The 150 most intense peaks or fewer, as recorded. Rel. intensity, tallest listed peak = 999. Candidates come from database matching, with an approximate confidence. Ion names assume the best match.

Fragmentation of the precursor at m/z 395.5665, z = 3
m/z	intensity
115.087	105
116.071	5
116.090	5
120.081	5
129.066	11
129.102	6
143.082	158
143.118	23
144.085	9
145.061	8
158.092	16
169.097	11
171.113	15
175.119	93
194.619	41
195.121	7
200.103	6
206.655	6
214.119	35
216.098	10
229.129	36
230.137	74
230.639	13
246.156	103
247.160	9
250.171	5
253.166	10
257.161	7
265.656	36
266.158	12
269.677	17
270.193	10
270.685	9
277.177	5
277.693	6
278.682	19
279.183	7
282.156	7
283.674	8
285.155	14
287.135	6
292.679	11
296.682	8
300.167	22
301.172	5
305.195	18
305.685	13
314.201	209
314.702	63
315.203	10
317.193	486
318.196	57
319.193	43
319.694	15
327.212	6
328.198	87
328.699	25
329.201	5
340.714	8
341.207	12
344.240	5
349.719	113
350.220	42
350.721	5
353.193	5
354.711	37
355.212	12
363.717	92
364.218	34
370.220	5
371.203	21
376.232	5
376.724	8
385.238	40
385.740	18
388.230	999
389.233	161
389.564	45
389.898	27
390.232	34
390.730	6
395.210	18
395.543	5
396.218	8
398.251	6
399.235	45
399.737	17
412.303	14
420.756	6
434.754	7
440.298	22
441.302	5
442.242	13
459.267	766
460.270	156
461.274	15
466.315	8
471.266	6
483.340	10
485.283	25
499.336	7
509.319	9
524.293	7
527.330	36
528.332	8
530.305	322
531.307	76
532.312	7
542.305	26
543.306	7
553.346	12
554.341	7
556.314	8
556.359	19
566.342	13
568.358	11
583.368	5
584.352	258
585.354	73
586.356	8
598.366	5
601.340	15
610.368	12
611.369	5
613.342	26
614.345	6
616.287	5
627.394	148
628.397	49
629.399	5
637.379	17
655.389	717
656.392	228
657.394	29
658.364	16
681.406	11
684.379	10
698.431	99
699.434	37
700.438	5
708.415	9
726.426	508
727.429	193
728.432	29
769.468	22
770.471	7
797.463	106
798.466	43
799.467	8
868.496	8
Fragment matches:
ion	m/z
y1	175.119
y2	246.156
y3	317.193
y4	388.230
y4^2+	194.619
y5	459.267
y5^2+	230.137
y6	530.305
y6^2+	265.656
y7	601.340
y8	658.364
b2	270.193
b3	327.212
b4	440.298
b5	527.330
b6	584.352
b6^2+	292.679
b7	655.389
b7^2+	328.198
b8	726.426
b8^2+	363.717
b9	797.463
b9^2+	399.235
b10	868.496
b10^2+	434.754
y1-NH3	158.092
y2-NH3	229.129
y3-NH3	300.167
y4-H2O	370.220
y4-NH3	371.203
y5-NH3	442.242
b2-NH3	253.166
b5-H2O	509.319
b6-H2O	566.342
b6-H2O^2+	283.674
b7-H2O	637.379
b7-H2O^2+	319.193
b8-H2O	708.415
b8-H2O^2+	354.711
b9-H2O^2+	390.232
a4	412.303
a5	499.336
a6	556.359
a7	627.394
a8	698.431
a9	769.468
internal AA-CO	115.087
internal GA	129.066
internal AA	143.082
internal GL-CO	143.118
internal SG	145.061
internal GL	171.113
internal GAA	200.103
internal AAA	214.119
internal SGA	216.098
internal AAAA	285.155
internal SGAA	287.135
internal AA-CO 13C	116.090
internal AA 13C	144.085
y4^2+ 13C	195.121
y5^2+ 13C	230.639
y2 13C	247.160
y6^2+ 13C	266.158
y3-NH3 13C	301.172
y3 13C	318.196
b7-H2O^2+ 13C	319.694
b7^2+ 13C	328.699
b7^2+ 13C2	329.201
b8-H2O^2+ 13C	355.212
b8^2+ 13C	364.218
y4 13C	389.233
b9-H2O^2+ 13C	390.730
b9^2+ 13C	399.737
b4 13C	441.302
y5 13C	460.270
y5 13C2	461.274
b5 13C	528.332
y6 13C	531.307
y6 13C2	532.312
b6 13C	585.354
b6 13C2	586.356
a7 13C	628.397
a7 13C2	629.399
b7 13C	656.392
b7 13C2	657.394
a8 13C	699.434
a8 13C2	700.438
b8 13C	727.429
b8 13C2	728.432
a9 13C	770.471
b9 13C	798.466
b9 13C2	799.467
Putative peptide: LRGLSGAAAAAAR [confident]
Modified residues: none
Formula: C49H89N19O15
Monoisotopic mass: 1183.6786 Da
Share of listed intensity explained: 88%
Bonds covered: 11 of 12
Measured neutral mass: 1183.678 Da
Residues the ladder does not order: L1-R2

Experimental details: Conditions of this sample: run type: standard. Which fragmentation method? HCD. Origin: chemical peptide synthesis.